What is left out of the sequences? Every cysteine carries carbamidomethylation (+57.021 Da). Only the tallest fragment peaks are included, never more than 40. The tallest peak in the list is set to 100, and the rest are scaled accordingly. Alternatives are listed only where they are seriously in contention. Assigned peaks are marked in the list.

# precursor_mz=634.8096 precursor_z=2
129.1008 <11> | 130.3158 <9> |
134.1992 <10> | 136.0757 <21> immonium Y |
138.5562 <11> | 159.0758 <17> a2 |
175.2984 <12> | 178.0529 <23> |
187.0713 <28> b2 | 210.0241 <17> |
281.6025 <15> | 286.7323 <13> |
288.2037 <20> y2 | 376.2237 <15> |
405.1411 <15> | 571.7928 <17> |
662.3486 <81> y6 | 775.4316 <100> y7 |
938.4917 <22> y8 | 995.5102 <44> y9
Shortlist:
1) DASGYISSAELR | firm
Elemental formula: C53H85N15O21
Monoisotopic mass: 1267.6044 Da
Share of listed intensity explained: 66%
Bonds covered: 6 of 11
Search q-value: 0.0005
Protein's organism: Drosophila melanogaster
Precursor neutral mass: 1267.605 Da
Stretches of unproven order: D1-A2, S7-E10, L11-R12

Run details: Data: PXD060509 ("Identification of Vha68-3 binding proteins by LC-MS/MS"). Biological source: Drosophila melanogaster. The study identifies proteins that bind Vha68-3 in Drosophila S2 cells. HA-tagged Vha68-3 was expressed and immunoprecipitated with anti-HA beads, and bound proteins were identified by label-free LC-MS/MS and compared with a control immunoprecipitation. Conditions of this sample: strain: S2 cell line; material: cells; extract: anti-HA immunoprecipitate, in-gel digest. Cleaved with trypsin. Data were collected on Orbitrap Fusion Lumos. Multiply charged fragments may be listed at their singly charged m/z, since the data were charge-deconvoluted.